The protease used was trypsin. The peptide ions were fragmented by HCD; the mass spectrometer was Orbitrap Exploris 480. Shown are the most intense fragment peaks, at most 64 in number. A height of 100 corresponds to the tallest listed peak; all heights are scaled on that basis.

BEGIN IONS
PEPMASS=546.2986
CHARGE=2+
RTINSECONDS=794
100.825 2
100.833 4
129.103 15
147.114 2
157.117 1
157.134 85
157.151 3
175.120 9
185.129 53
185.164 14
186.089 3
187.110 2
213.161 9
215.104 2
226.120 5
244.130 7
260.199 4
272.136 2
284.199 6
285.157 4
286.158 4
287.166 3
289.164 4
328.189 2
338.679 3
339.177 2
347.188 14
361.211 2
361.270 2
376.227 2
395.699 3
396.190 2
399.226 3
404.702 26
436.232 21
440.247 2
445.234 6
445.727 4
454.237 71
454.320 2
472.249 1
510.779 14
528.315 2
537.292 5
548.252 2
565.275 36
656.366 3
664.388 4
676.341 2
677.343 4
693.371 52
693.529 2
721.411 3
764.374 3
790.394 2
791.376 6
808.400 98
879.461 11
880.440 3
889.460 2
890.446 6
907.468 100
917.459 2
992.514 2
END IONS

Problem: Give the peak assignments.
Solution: 157.134 = a2 | 175.120 = y1 | 185.129 = b2 | 185.164 = internal IV-28 | 187.110 = internal VD-28 | 213.161 = internal IV | 215.104 = internal VD | 244.130 = internal DK | 272.136 = y2-17 | 284.199 = b3 | 289.164 = y2 | 328.189 = internal IVD | 338.679 = y5-17^2+ | 347.188 = y5^2+ | 395.699 = y6-18^2+ | 396.190 = y6-17^2+ | 399.226 = b4 | 404.702 = y6^2+ | 436.232 = y3 | 445.234 = y7-18^2+ | 445.727 = y7-17^2+ | 454.237 = y7^2+ | 510.779 = y8^2+ | 537.292 = prec-18^2+ | 548.252 = y4-17 | 565.275 = y4 | 656.366 = b6 | 676.341 = y5-17 | 693.371 = y5 | 790.394 = y6-18 | 791.376 = y6-17 | 808.400 = y6 | 889.460 = y7-18 | 890.446 = y7-17 | 907.468 = y7

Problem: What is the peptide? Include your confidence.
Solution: AIVDKEFNR [secure, 99%]

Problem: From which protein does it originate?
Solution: Phosphoenolpyruvate synthase (DVU_1833, Q72B07, Nitratidesulfovibrio vulgaris), residues 90 to 98.

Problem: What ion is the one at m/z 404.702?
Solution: m/z 404.702 is due to y6^2+, that is, the last 6 residues (DKEFNR), charge 2+.

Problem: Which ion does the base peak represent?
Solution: The peak at m/z 907.468 is y7: the last 7 residues (VDKEFNR), charge 1+.